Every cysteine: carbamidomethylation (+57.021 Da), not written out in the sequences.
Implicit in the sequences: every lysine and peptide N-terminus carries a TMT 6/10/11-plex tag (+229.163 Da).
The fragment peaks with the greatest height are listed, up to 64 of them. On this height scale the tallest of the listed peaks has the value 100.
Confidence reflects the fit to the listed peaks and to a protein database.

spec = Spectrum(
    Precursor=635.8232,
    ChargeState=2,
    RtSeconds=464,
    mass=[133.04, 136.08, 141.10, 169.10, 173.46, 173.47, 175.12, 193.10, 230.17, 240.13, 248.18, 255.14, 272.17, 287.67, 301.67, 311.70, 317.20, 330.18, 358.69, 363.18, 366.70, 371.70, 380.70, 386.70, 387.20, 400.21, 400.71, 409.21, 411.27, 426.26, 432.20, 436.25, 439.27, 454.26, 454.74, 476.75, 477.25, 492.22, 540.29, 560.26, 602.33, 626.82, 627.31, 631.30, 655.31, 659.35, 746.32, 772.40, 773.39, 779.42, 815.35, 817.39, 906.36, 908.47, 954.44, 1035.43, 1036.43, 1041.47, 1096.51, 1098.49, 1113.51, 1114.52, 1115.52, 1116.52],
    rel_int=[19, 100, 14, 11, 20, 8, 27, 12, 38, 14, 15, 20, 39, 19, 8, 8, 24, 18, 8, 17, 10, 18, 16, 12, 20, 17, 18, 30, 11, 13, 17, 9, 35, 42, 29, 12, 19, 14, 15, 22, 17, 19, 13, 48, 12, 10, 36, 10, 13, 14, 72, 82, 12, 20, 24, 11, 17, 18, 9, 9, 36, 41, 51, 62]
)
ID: SHPVEEMGR
Assignment confidence: high
Modifications: only the fixed ones
Calculated mass: 1269.6339 Da
Taxon: Chaetomium thermophilum
Precursor neutral mass: 1269.632 Da
Stretches of unproven order: P3-E5, M7-G8
Peak annotations: 817.39 (y7) | 454.26 (b2) | 230.17 (cleaved tag) | 454.74 (b6 2+) | 175.12 (y1) | 954.44 (y8) | 317.20 (b1) | 908.47 (b6) | 626.82 (parent-H2O 2+) | 363.18 (y3) | 779.42 (b5) | 492.22 (y4) | 627.31 (parent-NH3 2+) | 426.26 (a2) | 436.25 (b2-H2O) | 1096.51 (b8)

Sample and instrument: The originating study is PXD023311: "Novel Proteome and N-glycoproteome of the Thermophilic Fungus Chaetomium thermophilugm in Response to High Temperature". Organism(s): Thermochaetoides thermophila. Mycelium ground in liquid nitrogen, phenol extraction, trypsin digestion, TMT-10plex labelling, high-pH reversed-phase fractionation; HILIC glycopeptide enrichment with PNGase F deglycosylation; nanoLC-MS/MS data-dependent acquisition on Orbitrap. The sample: strain: CGMCC 3.17990; material: mycelium; medium: CCM medium; time: 3 days growth; temperature: 30, 50 and 55 °C mixed in one TMT set; fraction: 5. Digestion was done with trypsin. Tandem mass spectra were obtained on Q Exactive Plus by means of HCD fragmentation.